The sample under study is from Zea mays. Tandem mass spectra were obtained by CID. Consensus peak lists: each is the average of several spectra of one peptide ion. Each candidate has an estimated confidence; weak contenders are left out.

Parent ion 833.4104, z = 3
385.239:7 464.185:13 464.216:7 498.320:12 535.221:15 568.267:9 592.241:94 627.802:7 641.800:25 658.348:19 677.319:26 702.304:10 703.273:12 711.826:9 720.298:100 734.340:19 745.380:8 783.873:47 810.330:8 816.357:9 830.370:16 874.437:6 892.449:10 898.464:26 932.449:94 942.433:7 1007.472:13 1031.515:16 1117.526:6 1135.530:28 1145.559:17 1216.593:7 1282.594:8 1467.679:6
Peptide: LLGTLC(cam)SFDQFANVVLQGAC(cam)ER
Probability correct: 99%
Monoisotopic mass: 2497.2094 Da
Assignments: 385.239 [b4+], 464.185 [y3+], 498.320 [b5+], 535.221 [y4+], 592.241 [y5+], 658.348 [b6+], 703.273 [y6-NH3+], 720.298 [y6+], 745.380 [b7+], 816.357 [y7-NH3+], 874.437 [b8-H2O+], 892.449 [b8+], 932.449 [y8+], 1007.472 [b9+], 1031.515 [y9+], 1117.526 [b10-H2O+], 1135.530 [b10+], 1145.559 [y10+], 1216.593 [y11+], 1282.594 [b11+], 1467.679 [b13+]